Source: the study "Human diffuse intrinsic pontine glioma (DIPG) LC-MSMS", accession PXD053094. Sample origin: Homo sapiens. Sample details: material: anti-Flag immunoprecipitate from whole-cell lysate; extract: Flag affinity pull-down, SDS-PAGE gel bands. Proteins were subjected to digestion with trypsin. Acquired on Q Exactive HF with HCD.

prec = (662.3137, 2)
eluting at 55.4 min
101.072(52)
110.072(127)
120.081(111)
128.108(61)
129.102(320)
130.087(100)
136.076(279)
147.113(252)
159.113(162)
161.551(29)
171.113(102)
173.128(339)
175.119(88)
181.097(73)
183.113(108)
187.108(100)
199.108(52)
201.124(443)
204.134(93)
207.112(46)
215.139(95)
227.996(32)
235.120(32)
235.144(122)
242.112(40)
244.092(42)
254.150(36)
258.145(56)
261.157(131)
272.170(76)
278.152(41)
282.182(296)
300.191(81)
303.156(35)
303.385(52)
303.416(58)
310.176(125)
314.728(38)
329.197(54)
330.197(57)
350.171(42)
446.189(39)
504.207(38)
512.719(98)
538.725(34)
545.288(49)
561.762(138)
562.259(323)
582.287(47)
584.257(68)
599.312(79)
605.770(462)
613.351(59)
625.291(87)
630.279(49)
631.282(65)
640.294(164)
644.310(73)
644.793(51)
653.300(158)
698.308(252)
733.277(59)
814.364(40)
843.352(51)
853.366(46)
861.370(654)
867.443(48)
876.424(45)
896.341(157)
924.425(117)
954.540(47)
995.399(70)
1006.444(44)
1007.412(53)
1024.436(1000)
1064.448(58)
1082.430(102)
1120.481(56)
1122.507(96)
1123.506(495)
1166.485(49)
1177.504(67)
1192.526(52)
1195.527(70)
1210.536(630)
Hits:
- ISVYYNEATGGK and a sodium ion in place of a proton (+21.982 Da), position not fixed by the fragments (0.90)
Explained peaks: 1024.436 is y9, 861.370 is y8, 1210.536 is y11, 1123.506 is y10, 605.770 is y11++, 201.124 is b2, 173.128 is a2, 562.259 is y10++, 129.102 is y1-H2O, 282.182 is b3-H2O, 136.076 is imm Y, 147.113 is y1, 698.308 is y7, 261.157 is y3, 183.113 is b2-H2O, 130.087 is y1-NH3, 187.108 is y2-NH3, 512.719 is y9++, 204.134 is y2, 300.191 is b3, 1177.504 is b11, 1120.481 is b10, 1007.412 is y9-NH3, 1192.526 is y11-H2O, 843.352 is y8-H2O, 350.171 is int. SVY, 504.207 is y9-NH3++